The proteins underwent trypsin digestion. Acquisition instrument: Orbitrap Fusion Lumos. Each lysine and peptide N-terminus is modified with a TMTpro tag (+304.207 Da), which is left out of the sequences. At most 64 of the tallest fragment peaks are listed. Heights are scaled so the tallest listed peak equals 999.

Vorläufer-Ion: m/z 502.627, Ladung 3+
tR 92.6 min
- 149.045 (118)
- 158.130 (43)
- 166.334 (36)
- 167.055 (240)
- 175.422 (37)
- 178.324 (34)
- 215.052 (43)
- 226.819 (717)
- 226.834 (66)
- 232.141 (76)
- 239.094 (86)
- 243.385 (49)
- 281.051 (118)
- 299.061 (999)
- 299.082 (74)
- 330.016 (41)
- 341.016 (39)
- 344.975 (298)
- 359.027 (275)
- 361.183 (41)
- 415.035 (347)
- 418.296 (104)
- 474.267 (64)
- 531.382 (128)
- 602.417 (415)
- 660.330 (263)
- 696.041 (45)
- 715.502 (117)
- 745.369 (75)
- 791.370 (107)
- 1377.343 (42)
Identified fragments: 232.141 -> y2 +GR, 361.183 -> y3 +E, 474.267 -> y4 +L, 660.330 -> y6 +GE, 791.370 -> y7 +M, 418.296 -> b1 +L, 531.382 -> b2 +L, 602.417 -> b3 +A, 715.502 -> b4 +L
Proposed peptide: LLALMGELEGR (0.50) or LLAIMGELEGR (0.50)
Mass alone cannot separate the I and L versions.